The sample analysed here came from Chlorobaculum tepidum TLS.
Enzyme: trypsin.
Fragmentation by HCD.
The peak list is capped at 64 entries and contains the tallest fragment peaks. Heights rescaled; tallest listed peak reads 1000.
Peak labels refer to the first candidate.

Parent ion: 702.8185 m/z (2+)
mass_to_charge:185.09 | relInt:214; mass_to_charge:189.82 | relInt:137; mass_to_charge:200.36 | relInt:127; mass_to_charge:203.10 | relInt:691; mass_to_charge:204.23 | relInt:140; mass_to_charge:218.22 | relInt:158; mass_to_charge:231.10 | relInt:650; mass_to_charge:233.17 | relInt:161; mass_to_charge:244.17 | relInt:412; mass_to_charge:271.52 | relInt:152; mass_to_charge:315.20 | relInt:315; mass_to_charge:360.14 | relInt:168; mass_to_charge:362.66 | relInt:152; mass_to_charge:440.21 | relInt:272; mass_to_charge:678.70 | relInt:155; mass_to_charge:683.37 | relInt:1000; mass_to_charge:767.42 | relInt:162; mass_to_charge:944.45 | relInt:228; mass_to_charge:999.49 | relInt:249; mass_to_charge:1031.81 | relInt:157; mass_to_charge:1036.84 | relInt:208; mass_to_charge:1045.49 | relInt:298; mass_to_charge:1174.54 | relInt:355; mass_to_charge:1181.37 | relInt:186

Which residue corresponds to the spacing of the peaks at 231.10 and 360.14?
Difference 129.04, in line with glutamate (E) (residue mass 129.04).

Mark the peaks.
244.17 → y2 +PK
315.20 → y3 +A
683.37 → y7
944.45 → y9 +NM[Oxidation]
1045.49 → y10 +T
1174.54 → y11 +E
231.10 → b2 +TE
360.14 → b3 +E
203.10 → a2
440.21 → internal-PAAEA

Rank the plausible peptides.
TEETNM[Oxidation]PAAEAPK, firm